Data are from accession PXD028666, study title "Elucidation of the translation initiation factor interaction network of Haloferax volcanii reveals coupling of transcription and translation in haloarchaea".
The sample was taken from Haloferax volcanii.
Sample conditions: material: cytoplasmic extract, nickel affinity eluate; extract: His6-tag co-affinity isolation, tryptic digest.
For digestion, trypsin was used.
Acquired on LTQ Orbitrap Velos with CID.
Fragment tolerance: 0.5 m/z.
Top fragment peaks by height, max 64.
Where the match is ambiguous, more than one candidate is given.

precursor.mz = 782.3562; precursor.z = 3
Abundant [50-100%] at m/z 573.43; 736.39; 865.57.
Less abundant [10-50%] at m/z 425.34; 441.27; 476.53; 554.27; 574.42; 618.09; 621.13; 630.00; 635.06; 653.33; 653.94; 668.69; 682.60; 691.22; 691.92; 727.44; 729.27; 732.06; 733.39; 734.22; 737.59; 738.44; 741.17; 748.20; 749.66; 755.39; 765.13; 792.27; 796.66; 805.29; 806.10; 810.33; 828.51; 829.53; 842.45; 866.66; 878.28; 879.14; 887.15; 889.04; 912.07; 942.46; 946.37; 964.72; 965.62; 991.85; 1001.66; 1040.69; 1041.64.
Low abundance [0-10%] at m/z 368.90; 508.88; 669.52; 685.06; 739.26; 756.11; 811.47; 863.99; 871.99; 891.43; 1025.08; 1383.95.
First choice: PTHDEFTPDPDEVEYPSTLR, 90%
Mods: none; Theoretical neutral mass: 2344.0495 Da; Mass error: -1.2 ppm; Intensity explained: 59%; Cleavages seen: 8 of 19; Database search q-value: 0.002; Precursor neutral mass: 2344.047 Da; Cleavage: one end was not made by the enzyme
Peaks accounted for:
573.43 y_5
865.57 y_7
736.39 y_6
1040.69 b_9
653.33 y_11(2+)
866.66 y_7 isotope
741.17 b_13(2+)
810.33 y_14(2+)
887.15 b_15(2+)
691.22 b_12(2+)
828.51 b_7
796.66 b_14-H2O(2+)
737.59 y_6 isotope
574.42 y_5 isotope
727.44 b_6
964.72 y_8
732.06 b_13-H2O(2+)
682.60 b_12-H2O(2+)
476.53 y_4
829.53 b_7 isotope
618.09 b_11-H2O(2+)
368.90 y_6(2+)